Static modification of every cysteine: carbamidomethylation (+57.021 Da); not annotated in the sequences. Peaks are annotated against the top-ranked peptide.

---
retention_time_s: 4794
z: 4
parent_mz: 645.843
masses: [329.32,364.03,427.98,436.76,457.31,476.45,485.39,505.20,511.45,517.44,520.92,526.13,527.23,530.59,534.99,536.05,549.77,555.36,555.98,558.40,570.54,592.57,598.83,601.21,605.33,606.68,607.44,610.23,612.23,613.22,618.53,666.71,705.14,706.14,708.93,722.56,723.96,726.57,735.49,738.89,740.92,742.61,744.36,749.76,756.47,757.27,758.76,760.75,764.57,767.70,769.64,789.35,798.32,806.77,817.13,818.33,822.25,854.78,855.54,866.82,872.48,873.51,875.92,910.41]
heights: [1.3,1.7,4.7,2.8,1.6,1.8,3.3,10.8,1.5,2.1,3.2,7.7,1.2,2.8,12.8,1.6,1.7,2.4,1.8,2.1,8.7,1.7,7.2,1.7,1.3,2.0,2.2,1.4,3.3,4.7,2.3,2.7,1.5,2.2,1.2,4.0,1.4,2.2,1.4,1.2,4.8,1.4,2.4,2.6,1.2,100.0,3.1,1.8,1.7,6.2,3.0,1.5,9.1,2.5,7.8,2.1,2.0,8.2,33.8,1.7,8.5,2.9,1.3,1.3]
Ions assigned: 505.20 -> y14^3 | 534.99 -> b10^2 | 570.54 -> y16^3 | 744.36 -> b7 | 757.27 -> y14^2 | 854.78 -> y16^2 | 872.48 -> b8 | 873.51 -> b8 M+1
Hits:
- DAKSQLTQPVPFAKACGSGKTLLY | highly likely, 90%
Mods: only the fixed ones
Molecular formula: C115H186N30O35S
Calculated monoisotopic mass: 2579.3418 Da
Share of listed intensity explained: 46%
Protein: Mannose-6-phosphate isomerase (pmi40, O43014)
Position in protein: 307-330

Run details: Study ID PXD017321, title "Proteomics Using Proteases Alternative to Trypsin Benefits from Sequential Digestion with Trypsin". Material from Schizosaccharomyces pombe OY26 was analysed. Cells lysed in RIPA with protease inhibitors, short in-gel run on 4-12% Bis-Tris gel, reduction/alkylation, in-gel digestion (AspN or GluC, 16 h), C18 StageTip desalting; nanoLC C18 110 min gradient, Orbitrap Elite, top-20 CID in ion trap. The sample: strain: oy26; material: whole cell lysate; extract: in-gel digest with AspN. Proteolysis was carried out with Asp-N. The spectra come from LTQ Orbitrap Elite, and fragmentation was by CID. Fragment masses are of low resolution, good to about 0.5 m/z.